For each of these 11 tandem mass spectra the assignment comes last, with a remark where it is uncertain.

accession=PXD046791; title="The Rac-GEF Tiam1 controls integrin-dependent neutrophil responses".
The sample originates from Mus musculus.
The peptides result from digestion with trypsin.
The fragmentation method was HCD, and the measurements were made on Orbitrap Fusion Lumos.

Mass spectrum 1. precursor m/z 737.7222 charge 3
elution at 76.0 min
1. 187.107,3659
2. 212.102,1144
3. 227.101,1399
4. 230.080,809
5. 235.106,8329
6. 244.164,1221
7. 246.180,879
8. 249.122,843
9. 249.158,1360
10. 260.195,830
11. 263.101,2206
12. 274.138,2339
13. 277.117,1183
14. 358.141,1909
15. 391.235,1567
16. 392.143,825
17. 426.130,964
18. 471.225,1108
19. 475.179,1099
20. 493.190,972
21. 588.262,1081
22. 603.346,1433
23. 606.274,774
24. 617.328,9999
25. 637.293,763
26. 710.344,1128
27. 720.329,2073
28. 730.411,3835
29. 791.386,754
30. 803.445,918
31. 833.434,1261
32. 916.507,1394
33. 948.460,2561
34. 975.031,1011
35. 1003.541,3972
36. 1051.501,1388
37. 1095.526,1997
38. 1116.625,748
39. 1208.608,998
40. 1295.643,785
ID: DFETLKVDFLSK[+58.0055]LPEMLK (favoured, 75%)
Measured neutral mass: 2210.145 Da
Peak labels:
ion	m/z
y2	260.195
y3	391.235
y5	617.328
y6	730.411
y7	916.507
y8	1003.541
y9	1116.625
y13++	803.445
y16++	975.031
b2	263.101
b3	392.143
b4	493.190
b5	606.274
b7	833.434
b8	948.460
b9	1095.526
b10	1208.608
b11	1295.643
b4-H2O	475.179
b5-H2O	588.262
a2	235.106
int(PE)	227.101
int(FE-CO)	249.122
int(SK[+58.0055])	274.138
int(FE)	277.117
int(PEM)	358.141
int(LPEM)	471.225

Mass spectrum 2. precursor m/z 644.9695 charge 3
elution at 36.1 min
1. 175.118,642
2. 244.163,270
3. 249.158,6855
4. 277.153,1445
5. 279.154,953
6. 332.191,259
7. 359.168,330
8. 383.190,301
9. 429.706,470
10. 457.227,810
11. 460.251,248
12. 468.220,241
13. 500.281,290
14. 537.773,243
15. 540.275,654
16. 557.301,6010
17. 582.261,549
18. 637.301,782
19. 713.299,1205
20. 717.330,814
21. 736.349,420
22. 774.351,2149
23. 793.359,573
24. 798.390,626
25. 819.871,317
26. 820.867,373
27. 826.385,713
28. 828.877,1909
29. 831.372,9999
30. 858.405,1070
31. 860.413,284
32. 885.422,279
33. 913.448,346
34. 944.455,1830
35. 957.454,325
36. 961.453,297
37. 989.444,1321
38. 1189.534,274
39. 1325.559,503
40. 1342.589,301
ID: YIADKH[+15.9949]NMLGGC[+57.0215]PK[+27.9949]ER (probable, 90%)
Mods: oxidation on H6, carbamidomethylation on C12 and formylation on K14
Formula: C81H129N25O26S2
Error: -6.0 ppm
Measured neutral mass: 1931.887 Da
Peak labels:
ion	m/z
y1	175.118
y3	460.251
y4	557.301
y4++	279.154
y5	717.330
y5++	359.168
y6	774.351
y7	831.372
y8	944.455
y10	1189.534
y11	1342.589
y13++	793.359
y14++	828.877
y15++	885.422
b2	277.153
b7	858.405
b7++	429.706
b8	989.444
y4-NH3	540.275
y11-NH3	1325.559
y14-H2O++	819.871
a2	249.158
a8	961.453
int(PK[+27.9949]E)	383.190
int(ADKH[+15.9949])	468.220

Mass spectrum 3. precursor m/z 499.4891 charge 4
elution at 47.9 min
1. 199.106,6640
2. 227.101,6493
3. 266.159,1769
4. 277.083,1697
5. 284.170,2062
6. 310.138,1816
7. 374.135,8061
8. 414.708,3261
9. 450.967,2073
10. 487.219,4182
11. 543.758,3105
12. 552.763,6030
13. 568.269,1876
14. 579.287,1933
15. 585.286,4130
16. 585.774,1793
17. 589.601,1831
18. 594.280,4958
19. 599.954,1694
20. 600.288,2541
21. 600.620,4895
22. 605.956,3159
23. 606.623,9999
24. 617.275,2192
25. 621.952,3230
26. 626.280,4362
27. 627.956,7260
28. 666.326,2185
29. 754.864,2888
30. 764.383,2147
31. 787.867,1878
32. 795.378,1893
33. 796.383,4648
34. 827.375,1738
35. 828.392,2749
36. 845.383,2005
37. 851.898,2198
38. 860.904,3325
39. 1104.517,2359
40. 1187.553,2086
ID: LPEM[+15.9949]LKM[+31.9898]FEDRLC[+57.0215]HK (uncertain, 40%)
Measured neutral mass: 1993.927 Da
Peak labels:
ion	m/z
y2	284.170
y6++	414.708
y8	1104.517
y8++	552.763
y11++	754.864
y14+++	627.956
b4	487.219
y2-H2O	266.159
y8-H2O++	543.758
int(PEM[+15.9949])	374.135

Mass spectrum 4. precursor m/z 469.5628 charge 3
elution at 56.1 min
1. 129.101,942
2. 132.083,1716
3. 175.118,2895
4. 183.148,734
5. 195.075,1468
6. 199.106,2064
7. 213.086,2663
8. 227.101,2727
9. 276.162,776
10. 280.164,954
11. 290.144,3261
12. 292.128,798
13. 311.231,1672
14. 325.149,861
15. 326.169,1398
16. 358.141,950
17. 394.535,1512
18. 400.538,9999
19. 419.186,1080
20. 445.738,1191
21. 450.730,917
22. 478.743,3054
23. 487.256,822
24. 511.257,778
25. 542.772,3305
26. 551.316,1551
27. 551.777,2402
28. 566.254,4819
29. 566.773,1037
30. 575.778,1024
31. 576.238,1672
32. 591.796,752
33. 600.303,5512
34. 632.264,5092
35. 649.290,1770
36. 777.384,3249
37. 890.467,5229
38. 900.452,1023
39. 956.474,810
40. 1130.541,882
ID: no confident match
Measured neutral mass: 1405.667 Da

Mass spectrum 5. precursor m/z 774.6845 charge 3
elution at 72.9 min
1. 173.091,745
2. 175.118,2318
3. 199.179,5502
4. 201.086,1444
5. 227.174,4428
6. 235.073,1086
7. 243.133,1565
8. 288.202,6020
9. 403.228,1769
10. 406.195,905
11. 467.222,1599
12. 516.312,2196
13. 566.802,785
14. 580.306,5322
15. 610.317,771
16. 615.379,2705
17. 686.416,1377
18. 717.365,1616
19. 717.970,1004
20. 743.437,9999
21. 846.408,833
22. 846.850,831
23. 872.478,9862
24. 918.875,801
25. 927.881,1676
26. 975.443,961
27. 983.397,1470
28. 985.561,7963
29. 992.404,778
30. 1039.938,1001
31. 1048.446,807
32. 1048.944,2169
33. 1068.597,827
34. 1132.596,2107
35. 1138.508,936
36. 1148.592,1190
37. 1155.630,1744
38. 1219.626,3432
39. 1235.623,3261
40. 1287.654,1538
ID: LLLEYLEEKYEEHLYER with an iron(III) ion in place of three protons (+52.911 Da) (unlocalised) (probable, 90%)
Measured neutral mass: 2321.032 Da
Peak labels:
ion	m/z
y1	175.118
y3	467.222
y4	580.306
y5	717.365
y6	846.408
y7	975.443
y8	1138.508
y15++	1048.446
b2	227.174
a2	199.179
int(LEY)	406.195

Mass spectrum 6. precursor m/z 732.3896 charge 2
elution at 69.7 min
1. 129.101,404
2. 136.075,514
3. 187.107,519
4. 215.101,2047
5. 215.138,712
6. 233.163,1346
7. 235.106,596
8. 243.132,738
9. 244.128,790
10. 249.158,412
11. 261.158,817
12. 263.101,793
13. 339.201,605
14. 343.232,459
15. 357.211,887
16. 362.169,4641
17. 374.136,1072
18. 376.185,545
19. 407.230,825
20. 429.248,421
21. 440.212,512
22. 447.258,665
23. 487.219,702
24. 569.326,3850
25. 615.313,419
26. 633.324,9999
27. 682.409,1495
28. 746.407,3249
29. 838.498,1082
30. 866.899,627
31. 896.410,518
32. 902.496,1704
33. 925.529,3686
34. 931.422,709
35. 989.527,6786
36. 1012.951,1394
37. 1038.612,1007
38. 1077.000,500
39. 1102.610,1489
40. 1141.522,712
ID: VDFLSK[+27.9949]LPEM[+15.9949]LK (probable, 90%)
Mods: formylation on K6 and oxidation on M10
Formula: C67H110N14O20S
Error: -6.5 ppm
Measured neutral mass: 1462.765 Da
Peak labels:
ion	m/z
y3	407.230
y5	633.324
y6	746.407
y7	902.496
y8	989.527
y9	1102.610
b2	215.101
b3	362.169
y1-H2O	129.101
y3-CH4SO	343.232
y5-CH4SO	569.326
y5-H2O	615.313
y6-CH4SO	682.409
y7-CH4SO	838.498
y8-CH4SO	925.529
y9-CH4SO	1038.612
a2	187.107
int(FL-CO)	233.163
int(DF-CO)	235.106
int(SK[+27.9949])	244.128
int(FL)	261.158
int(DF)	263.101
int(LSK[+27.9949]-H2O)	339.201
int(LSK[+27.9949])	357.211
int(PEM[+15.9949])	374.136
int(DFL)	376.185
int(LPEM[+15.9949])	487.219

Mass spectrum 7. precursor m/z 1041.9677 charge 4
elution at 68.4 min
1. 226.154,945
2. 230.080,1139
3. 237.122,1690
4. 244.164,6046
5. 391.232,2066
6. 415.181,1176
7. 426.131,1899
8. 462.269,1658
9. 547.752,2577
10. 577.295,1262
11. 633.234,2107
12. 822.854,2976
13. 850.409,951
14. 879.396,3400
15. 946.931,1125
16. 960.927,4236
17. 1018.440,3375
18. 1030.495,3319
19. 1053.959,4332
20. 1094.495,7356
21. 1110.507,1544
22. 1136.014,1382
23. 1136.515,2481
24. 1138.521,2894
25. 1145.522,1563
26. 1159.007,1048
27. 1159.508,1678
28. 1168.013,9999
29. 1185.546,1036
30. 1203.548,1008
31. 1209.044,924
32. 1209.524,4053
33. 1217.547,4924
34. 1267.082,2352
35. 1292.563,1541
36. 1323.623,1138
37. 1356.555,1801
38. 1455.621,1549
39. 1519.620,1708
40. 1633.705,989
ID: TYLNGDHVTHPDFM[+15.9949]LYDALDVVLYMDPM[+31.9898]C[+57.0215]LDAFPK (favoured, 70%); TYLNGDHVTHPDFM[+15.9949]LYDALDVVLYM[+31.9898]DPMC[+57.0215]LDAFPK (outside chance, 15%)
The doubt is over which residue is modified.
Measured neutral mass: 4163.842 Da
Peak labels (first sequence):
ion	m/z
y2	244.164
y3	391.232
y4	462.269
y5	577.295
y7	850.409
y11	1356.555
y12	1519.620
b10	1138.521
b14++	822.854
b15++	879.396
b16++	960.927
b17++	1018.440
b18++	1053.959
b20++	1168.013
b21++	1217.547
b22++	1267.082
b23++	1323.623
y2-H2O	226.154
b20-H2O++	1159.007
b20-NH3++	1159.508
b21-NH3++	1209.044
a2	237.122
int(DALD)	415.181

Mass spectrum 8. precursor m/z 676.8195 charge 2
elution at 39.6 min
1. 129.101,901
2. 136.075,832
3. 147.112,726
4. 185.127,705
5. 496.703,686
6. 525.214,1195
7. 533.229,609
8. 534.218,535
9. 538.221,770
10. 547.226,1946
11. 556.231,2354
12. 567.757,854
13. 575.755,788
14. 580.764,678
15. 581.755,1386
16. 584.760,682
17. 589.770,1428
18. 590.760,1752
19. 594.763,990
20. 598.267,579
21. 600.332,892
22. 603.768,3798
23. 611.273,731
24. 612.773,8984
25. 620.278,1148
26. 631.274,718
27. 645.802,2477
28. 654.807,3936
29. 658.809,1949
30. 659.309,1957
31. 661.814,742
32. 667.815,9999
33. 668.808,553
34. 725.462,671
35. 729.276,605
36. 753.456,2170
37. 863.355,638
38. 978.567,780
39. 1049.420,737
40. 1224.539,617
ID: IAYSKDFETLK, carrying a calcium ion in place of two protons (+37.947 Da) at an undetermined site (probable, 90%)
Measured neutral mass: 1351.624 Da
Peak labels:
ion	m/z
y1	147.112
y9++	584.760
y10++	620.278
b2	185.127
b7	863.355
b8++	496.703
b9++	547.226
b10++	603.768
y1-H2O	129.101
y9-H2O++	575.755
y10-H2O++	611.273
b9-H2O++	538.221
b10-H2O++	594.763
precursor-H2O++	667.815
immonium Y	136.075

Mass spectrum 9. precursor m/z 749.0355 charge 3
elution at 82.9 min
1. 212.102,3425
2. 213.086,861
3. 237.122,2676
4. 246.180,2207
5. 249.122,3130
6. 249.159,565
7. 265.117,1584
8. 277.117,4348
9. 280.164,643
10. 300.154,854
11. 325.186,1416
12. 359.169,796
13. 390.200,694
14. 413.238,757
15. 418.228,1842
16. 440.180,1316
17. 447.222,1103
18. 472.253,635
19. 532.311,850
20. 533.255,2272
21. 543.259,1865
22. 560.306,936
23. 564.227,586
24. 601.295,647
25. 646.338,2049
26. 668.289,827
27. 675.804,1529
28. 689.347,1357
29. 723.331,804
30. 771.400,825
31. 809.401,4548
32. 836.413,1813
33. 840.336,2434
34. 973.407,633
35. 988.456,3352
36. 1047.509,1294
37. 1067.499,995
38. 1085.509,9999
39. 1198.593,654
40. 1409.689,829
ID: FELGLEFPNLP[+15.9949]YYIDGDVK (uncertain, 45%)
Measured neutral mass: 2244.085 Da
Peak labels:
ion	m/z
y2	246.180
y4	418.228
y5	533.255
y6	646.338
y7	809.401
y9	1085.509
y9++	543.259
y10	1198.593
y12	1409.689
b2	277.117
b3	390.200
b4	447.222
b5	560.306
b6	689.347
b7	836.413
b9	1047.509
y9-H2O	1067.499
a2	249.122
a5	532.311
int(PN)	212.102
int(ELG)	300.154
int(PNL)	325.186
int(FPN)	359.169
int(ELGL)	413.238
int(P[+15.9949]YY)	440.180
int(FPNL)	472.253
int(PNLP[+15.9949]Y)	601.295
int(P[+15.9949]YYID)	668.289

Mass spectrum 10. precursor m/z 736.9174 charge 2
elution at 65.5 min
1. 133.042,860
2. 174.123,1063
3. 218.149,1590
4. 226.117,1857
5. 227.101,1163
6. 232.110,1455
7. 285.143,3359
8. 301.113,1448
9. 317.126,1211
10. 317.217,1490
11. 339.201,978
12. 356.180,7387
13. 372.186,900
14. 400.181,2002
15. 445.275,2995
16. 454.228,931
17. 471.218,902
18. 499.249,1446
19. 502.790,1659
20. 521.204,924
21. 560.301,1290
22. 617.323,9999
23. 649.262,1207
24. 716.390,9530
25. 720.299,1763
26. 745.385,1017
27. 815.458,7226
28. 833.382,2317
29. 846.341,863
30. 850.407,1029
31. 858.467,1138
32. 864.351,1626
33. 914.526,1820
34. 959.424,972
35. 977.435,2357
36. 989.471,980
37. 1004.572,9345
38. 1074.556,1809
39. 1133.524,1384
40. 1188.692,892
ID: no peptide assigned
Measured neutral mass: 1471.820 Da

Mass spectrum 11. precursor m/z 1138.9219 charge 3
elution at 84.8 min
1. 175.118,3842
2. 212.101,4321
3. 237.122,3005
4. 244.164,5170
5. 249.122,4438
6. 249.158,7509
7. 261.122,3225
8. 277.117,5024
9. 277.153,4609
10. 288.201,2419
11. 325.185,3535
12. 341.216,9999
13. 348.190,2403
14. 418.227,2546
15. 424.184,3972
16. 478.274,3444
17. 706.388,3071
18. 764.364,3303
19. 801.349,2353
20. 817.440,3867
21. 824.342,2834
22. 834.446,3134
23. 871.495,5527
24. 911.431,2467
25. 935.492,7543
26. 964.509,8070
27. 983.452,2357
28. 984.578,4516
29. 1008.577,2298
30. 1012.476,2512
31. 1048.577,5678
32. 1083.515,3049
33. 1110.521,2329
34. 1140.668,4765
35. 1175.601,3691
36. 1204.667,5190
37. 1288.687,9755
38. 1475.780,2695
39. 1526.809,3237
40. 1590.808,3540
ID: KFELGLEFPNLPYYIDGDVK[+27.9949]LTQSM[+15.9949]AIIR (uncertain, 40%)
Measured neutral mass: 3413.744 Da
Peak labels:
ion	m/z
y1	175.118
y2	288.201
y6	706.388
y7	834.446
y8	935.492
y9	1048.577
y10	1204.667
y13	1475.780
y14	1590.808
b7	817.440
b8	964.509
b10	1175.601
b11	1288.687
y8-CH4SO	871.495
y9-CH4SO	984.578
y10-CH4SO	1140.668
y14-CH4SO	1526.809
int(PNL)	325.185
int(PYY)	424.184